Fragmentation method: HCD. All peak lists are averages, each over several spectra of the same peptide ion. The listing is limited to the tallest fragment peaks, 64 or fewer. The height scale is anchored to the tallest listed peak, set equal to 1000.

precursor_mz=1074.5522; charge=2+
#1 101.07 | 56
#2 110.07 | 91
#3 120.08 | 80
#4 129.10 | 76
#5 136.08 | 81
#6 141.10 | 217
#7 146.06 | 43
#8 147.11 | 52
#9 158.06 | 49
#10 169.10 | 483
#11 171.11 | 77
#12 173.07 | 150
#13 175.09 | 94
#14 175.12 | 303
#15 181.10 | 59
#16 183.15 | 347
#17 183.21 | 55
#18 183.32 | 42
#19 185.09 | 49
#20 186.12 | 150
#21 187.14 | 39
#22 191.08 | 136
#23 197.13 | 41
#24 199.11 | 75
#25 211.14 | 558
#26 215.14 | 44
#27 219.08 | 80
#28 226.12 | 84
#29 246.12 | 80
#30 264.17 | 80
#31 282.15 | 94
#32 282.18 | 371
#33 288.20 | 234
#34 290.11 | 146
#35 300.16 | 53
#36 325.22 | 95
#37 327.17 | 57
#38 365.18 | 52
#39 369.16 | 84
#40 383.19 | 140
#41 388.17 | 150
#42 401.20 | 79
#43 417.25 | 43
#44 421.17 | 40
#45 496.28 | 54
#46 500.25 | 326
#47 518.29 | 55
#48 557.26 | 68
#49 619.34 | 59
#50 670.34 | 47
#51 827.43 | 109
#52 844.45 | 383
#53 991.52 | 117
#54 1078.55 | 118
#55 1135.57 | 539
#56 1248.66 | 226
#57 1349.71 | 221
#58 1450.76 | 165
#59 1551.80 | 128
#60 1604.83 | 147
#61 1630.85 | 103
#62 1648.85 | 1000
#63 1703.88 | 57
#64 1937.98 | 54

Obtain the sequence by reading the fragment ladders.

The precursor ion (m/z 1074.5522, charge 2+) has a neutral mass of 2147.090 Da.

y ions: C-terminus first, starting mass water plus a proton (19.018):
y1 175.12: +156.10 = R
y2 288.20: +113.08 = L/I
y3 417.25: +129.05 = E
y4 518.29: +101.04 = T
y5 619.34: +101.05 = T
y7 844.45: +225.11 = tentatively P + Q, order unknown
y8 991.52: +147.07 = F
y9 1078.55: +87.03 = S
y10 1135.57: +57.02 = G
y11 1248.66: +113.09 = L/I
y12 1349.71: +101.05 = T
y13 1450.76: +101.05 = T
y14 1551.80: +101.04 = T
y15 1648.85: +97.05 = P
Whole peptide (MH+) minus the last y ion: 499.25 = unidentified residues

b ladder (N-terminus first), start = proton (1.007):
b2 211.14: +210.13 = tentatively L/I + P, order unknown
b3 282.18: +71.04 = A
b(n) 500.25: +218.07 = tentatively A + M(+15.99), or M + S, order unknown

So far the sequence reads <gap 210.13>A<gap 218.07>PTTTLGSF<gap 225.11>TTELR, with masses in place of the unread parts. Leu and Ile weigh the same, so both are written L.

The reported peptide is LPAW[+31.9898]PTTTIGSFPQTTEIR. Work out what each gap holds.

210.13 Da is LP, whose residues add up to 210.137.
218.07 Da is W[+31.9898], whose residues add up to 218.069.
225.11 Da is PQ, whose residues add up to 225.111.
Whole peptide: calculated 2147.090 Da, measured 2147.090.

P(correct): 0.99
Interpreted peaks: {"y1": 175.12, "y2": 288.20, "y3": 417.25, "y4": 518.29, "y5": 619.34, "y7": 844.45, "y8": 991.52, "y9": 1078.55, "y10": 1135.57, "y11": 1248.66, "y12": 1349.71, "y13": 1450.76, "y14": 1551.80, "y15": 1648.85, "y17": 1937.98, "b2": 211.14, "b3": 282.18, "b4": 500.25, "y7-NH3": 827.43, "b3-H2O": 264.17, "a2": 183.15, "internal-PA-CO": 141.10, "internal-PA": 169.10, "internal-IG": 171.11, "internal-PT-H2O": 181.10, "internal-TI-CO": 187.14, "internal-TI-H2O": 197.13, "internal-PT": 199.11, "internal-TI": 215.14, "internal-PQ": 226.12, "internal-PTT-H2O": 282.15, "internal-AW[+31.9898]": 290.11, "internal-PTT": 300.16, "internal-PQT": 327.17, "internal-PTTT": 401.20, "internal-PQTTE": 557.26, "internal-PQTTEI": 670.34, "Q immonium": 101.07, "F immonium": 120.08}